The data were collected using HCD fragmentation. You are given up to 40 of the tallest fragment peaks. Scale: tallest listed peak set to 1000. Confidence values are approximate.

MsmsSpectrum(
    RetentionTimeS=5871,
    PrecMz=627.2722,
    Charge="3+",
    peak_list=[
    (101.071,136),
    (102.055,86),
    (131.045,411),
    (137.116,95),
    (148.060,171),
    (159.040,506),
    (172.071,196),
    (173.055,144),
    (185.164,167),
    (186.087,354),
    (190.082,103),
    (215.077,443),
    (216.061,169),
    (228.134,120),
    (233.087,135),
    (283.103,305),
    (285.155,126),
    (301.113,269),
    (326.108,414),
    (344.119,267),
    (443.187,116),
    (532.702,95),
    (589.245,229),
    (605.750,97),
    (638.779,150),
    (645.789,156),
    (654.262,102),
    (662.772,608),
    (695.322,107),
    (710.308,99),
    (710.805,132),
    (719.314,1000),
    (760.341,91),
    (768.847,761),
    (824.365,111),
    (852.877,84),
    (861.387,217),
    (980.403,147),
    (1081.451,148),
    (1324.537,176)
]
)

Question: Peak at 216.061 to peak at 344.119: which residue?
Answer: Spacing 128.058 -> glutamine (Q), residue mass 128.059.

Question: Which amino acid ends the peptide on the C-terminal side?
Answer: Glutamate, E.

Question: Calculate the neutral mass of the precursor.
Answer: 1878.795 Da, the result of (m/z minus 1.00728) times 3.

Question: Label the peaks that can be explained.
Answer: 101.071: imm. Q; 102.055: imm. E; 131.045: a1; 148.060: y1; 159.040: b1; 186.087: internal GQ; 216.061: b2; 228.134: internal QV; 285.155: internal GQV; 326.108: b3-H2O; 344.119: b3; 443.187: b4; 605.750: y10++; 654.262: y11-NH3++; 662.772: y11++; 710.308: y12-H2O++; 710.805: y12-NH3++; 719.314: y12++; 760.341: y13-NH3++; 768.847: y13++; 824.365: y14-NH3++; 852.877: y15-NH3++; 861.387: y15++; 980.403: y8; 1081.451: y9; 1324.537: y11

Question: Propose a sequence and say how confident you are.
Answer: (+43.01)-DGQVINETSQHHDDLE, 99%

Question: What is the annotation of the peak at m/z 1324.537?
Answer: m/z 1324.537: y11, the last 11 residues (NETSQHHDDLE), charge 1+.